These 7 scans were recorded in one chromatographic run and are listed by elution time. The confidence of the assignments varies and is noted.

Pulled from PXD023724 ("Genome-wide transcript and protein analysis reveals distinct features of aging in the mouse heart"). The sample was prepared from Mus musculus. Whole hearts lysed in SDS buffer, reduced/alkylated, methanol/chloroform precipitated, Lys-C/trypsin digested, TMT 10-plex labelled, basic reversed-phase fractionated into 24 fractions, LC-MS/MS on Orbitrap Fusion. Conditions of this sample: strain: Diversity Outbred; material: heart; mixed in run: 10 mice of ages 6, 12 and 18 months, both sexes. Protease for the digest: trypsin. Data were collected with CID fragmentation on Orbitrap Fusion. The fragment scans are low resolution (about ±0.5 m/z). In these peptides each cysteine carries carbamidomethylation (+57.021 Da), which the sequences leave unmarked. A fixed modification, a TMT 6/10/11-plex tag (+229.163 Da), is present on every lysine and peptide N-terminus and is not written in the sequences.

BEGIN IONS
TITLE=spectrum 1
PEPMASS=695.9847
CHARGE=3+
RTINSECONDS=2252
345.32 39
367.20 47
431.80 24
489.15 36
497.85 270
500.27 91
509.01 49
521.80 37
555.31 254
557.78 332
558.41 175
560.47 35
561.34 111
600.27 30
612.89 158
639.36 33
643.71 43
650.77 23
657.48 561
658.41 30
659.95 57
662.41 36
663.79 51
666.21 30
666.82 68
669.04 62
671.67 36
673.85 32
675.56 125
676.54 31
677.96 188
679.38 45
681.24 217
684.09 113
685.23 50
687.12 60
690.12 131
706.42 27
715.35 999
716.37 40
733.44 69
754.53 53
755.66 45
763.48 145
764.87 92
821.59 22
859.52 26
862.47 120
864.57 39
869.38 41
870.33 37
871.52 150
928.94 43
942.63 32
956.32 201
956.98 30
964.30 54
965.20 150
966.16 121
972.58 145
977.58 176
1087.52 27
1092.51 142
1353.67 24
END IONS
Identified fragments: b1 (345.32), y10++ (555.31), b8++ (557.78), y5 (558.41), b3 (561.34), y11++ (612.89), y6-H2O (639.36), y6 (657.48), y6 iso1 (658.41), b4 (662.41), parent-H2O+++ (690.12), b11-H2O++ (706.42), b11++ (715.35), b5 (733.44), y14++ (763.48), b12++ (764.87), y8 (859.52), b6 (862.47), y16++ (871.52), b16++ (956.32), y9 (972.58), b7 (977.58), y12 (1353.67)
Peptide: DSETAEDDISDVPGTQR and a sodium ion in place of a proton (+21.982 Da), position not fixed by the fragments, probability 90%
Precursor neutral mass: 2084.932 Da

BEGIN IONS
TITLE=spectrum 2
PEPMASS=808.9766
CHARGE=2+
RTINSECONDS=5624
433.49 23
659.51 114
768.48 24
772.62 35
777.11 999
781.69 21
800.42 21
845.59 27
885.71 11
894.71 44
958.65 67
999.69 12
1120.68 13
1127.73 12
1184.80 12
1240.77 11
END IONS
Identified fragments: y2 (433.49), y4 (659.51), y5 (772.62), b5 (845.59), y6 (885.71), b6 (958.65), y7 (999.69), y8 (1127.73), b8 (1184.80)
Peptide: M[+15.9949]LQNLLPEGK, probability 99%
PTMs: oxidation on M1
Share of listed intensity explained: 22%
Backbone bonds with an ion: 6 of 9
Precursor neutral mass: 1615.939 Da
Termini: one end was not made by the enzyme

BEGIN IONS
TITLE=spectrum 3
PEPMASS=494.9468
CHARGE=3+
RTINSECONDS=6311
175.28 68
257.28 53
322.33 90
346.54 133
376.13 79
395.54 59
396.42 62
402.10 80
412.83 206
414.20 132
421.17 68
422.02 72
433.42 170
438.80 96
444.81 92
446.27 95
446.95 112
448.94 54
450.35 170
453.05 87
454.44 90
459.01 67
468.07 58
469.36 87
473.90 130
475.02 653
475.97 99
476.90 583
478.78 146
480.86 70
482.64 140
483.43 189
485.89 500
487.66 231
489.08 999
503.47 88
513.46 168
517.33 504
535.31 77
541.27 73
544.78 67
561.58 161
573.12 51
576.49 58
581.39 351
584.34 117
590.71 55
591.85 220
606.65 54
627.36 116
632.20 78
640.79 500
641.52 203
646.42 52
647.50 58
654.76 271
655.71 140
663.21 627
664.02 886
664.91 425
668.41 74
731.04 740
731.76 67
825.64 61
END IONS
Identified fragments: y1 (175.28), y2 (322.33), b2-H2O (396.42), b2 (414.20), y6++ (422.02), y3 (450.35), y7++ (485.89), parent-H2O+++ (489.08), b3 (513.46), b7++ (517.33), y8++ (535.31), b8++ (581.39), y4-NH3 (584.34), y9++ (591.85), b4 (641.52)
Peptide: ALVQQLEQFR plus a sodium ion in place of a proton (+21.982 Da), site not determined, probability 90%
Precursor neutral mass: 1481.819 Da

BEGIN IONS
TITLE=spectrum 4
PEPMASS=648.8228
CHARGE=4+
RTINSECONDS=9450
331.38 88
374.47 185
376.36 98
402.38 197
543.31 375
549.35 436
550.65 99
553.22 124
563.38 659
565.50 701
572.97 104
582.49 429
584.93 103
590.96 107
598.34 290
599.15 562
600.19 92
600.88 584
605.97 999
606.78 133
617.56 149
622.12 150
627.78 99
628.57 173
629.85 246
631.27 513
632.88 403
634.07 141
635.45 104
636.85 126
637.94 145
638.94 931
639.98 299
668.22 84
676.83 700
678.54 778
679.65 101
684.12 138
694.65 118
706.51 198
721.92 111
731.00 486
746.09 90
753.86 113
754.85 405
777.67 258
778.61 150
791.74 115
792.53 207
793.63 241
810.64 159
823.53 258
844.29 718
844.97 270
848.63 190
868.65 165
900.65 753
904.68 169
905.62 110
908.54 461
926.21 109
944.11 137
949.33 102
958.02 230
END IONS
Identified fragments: y3 (331.38), y4 (402.38), b3 (543.31), y5 (565.50), y6 (678.54), y6 iso1 (679.65), b4 (706.51), y7 (777.67), b5 (793.63), b12++ (823.53), y8 (848.63), y16++ (900.65), b14++ (908.54), y17++ (944.11), b15++ (958.02)
Peptide: QGQYSPM[+15.9949]AIEEQVAVIYAGVR with a calcium ion in place of two protons (+37.947 Da) (unlocalised), probability 85%
Precursor neutral mass: 2591.262 Da

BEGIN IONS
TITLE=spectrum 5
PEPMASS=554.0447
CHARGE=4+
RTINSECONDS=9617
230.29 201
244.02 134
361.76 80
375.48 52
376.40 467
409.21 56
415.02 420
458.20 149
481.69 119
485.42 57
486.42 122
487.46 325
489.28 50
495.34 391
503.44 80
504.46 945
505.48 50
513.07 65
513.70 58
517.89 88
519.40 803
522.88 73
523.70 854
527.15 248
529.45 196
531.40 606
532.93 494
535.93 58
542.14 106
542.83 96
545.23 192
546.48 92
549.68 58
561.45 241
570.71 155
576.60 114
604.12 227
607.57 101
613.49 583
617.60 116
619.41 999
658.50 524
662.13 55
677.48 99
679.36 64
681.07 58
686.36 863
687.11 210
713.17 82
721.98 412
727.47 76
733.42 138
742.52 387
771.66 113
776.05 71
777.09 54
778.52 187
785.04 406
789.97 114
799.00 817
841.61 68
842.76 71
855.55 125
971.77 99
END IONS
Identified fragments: -
Peptide: unknown
Precursor neutral mass: 2212.150 Da

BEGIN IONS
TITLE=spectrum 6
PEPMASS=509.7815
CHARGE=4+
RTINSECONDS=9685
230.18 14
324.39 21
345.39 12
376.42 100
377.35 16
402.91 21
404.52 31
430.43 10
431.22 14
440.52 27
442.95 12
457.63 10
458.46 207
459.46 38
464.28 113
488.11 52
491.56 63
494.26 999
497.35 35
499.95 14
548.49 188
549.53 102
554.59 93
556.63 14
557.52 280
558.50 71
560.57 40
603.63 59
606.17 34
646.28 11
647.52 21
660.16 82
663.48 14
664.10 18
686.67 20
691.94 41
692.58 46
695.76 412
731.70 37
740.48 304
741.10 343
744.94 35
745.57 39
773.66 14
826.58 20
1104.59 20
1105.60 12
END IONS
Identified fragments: y4++ (324.39), y1 (376.42), y1 iso1 (377.35), b2 (458.46), b2 iso1 (459.46), y3 (548.49), b3 (557.52), b3 iso1 (558.50), b9++ (603.63), y9++ (606.17), y4 (647.52), b10++ (660.16), b11-H2O++ (686.67), y11++ (691.94), b11++ (695.76), y12-H2O++ (731.70), y12++ (740.48), b12++ (744.94), b6 (826.58)
Peptide: DIVPGDIVEIAVGDK with a calcium ion in place of two protons (+37.947 Da); the site is not settled, probability 90%
Precursor neutral mass: 2035.097 Da

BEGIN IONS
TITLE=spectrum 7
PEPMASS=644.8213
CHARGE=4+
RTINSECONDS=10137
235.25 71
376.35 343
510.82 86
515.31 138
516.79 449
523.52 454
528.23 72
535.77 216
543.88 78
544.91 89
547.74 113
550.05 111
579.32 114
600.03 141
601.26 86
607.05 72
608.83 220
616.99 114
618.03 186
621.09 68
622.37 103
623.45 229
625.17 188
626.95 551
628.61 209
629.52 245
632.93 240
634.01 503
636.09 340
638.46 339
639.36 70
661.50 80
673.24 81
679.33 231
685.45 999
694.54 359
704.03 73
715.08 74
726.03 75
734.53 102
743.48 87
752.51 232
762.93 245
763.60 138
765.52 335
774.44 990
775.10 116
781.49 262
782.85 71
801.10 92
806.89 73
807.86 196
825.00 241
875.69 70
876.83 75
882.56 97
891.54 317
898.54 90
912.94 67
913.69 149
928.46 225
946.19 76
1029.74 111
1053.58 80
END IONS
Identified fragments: y1 (376.35), y2 (523.52), b3 (579.32), y9++ (616.99), b10++ (673.24), b4 (694.54), y11++ (726.03), y12++ (774.44), b5 (781.49), y13++ (825.00), y14++ (898.54), b6 (928.46), b7 or y7-NH3 (1029.74)
Peptide: YADDSFTPAFVSTVGIDFK plus a calcium ion in place of two protons (+37.947 Da), site not determined, probability 90%
Precursor neutral mass: 2575.256 Da